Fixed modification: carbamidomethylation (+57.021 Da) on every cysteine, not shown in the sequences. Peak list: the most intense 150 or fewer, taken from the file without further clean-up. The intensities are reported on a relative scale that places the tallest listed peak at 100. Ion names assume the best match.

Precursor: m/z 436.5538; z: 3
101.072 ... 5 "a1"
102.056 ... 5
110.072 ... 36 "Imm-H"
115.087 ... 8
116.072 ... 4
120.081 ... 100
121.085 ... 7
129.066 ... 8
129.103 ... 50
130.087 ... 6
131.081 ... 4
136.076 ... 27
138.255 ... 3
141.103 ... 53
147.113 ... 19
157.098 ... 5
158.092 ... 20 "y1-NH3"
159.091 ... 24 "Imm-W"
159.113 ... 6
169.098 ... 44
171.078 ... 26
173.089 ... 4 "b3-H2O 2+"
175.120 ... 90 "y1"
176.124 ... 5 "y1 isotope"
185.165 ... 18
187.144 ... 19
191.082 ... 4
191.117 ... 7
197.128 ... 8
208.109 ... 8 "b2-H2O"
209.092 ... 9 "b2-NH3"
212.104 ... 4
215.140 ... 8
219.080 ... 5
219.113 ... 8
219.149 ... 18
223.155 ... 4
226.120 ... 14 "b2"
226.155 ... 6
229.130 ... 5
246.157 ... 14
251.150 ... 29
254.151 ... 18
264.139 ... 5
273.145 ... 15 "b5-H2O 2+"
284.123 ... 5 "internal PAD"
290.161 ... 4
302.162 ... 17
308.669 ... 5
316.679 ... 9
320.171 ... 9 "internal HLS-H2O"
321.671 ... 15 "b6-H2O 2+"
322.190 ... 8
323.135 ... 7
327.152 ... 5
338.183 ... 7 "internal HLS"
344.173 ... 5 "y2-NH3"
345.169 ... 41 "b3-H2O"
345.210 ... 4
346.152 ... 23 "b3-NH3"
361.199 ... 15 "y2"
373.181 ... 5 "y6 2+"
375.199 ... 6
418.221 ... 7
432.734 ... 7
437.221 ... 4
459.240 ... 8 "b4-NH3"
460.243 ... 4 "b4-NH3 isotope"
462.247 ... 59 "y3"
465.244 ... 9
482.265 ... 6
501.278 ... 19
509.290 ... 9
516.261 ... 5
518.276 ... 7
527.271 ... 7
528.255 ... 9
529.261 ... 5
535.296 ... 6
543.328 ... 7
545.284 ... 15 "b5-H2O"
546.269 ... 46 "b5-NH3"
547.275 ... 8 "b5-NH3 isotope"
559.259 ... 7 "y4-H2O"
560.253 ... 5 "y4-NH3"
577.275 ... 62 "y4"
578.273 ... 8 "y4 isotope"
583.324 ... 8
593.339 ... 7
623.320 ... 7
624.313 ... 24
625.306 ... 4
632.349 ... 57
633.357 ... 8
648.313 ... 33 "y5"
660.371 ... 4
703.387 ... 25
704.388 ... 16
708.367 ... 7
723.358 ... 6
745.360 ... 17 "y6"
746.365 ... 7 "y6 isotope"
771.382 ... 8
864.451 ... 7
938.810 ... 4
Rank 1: QPHLSPADTWR
Estimated confidence: 0.99
Lower-ranked matches: none in contention
Monoisotopic mass: 1306.6418 Da
Bond coverage: 7 of 10
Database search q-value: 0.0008
Source protein: Inosine-uridine preferring nucleoside hydrolase (NCU03084, V5IQM2)
Measured neutral mass: 1306.640 Da
Order taken from the database: Q1-P2, H3-S5

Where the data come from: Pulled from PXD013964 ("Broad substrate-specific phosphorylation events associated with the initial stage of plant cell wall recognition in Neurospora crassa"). Source species: Neurospora crassa. Conditions of this sample: strain: FGSC 2489; genotype: wild type; medium: Vogel's salts, pre-grown on 2% sucrose; treatment: D-xylose; dose: 2 mM; time: 2 minute. The digest was prepared with trypsin. The spectra were recorded on Q Exactive.